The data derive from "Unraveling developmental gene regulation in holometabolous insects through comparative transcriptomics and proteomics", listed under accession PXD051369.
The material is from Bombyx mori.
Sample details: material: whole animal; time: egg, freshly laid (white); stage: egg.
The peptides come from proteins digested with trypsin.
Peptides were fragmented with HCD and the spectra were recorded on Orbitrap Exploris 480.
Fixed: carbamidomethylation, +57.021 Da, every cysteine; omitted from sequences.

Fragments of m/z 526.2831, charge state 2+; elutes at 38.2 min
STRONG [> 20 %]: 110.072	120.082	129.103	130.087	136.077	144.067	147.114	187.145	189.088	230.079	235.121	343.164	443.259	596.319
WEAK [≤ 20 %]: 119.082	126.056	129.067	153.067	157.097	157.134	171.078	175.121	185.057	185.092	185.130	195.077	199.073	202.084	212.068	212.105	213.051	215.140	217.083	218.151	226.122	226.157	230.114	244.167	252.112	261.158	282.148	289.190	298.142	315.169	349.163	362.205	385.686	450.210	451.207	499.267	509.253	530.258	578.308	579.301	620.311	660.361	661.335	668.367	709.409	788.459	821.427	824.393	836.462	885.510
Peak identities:
- Imm-H, 110.072
- y1-18, 129.103
- y1-17, 130.087
- y1, 147.114
- a2, 202.084
- b2-18, 212.068
- b2-17, 213.051
- b2, 230.079
- a3, 315.169
- b3, 343.164
- internal-PHN, 349.163
- y3, 362.205
- internal-PHNT, 450.210
- y4, 499.267
- y5-18, 578.308
- y5, 596.319
- y6, 709.409
Hits:
  DNLLPHNTK	confident, 99%
Theoretical neutral mass: 1050.5458 Da
Error: +5.5 ppm
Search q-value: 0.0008
Order taken from the database: D1-N2, N7-T8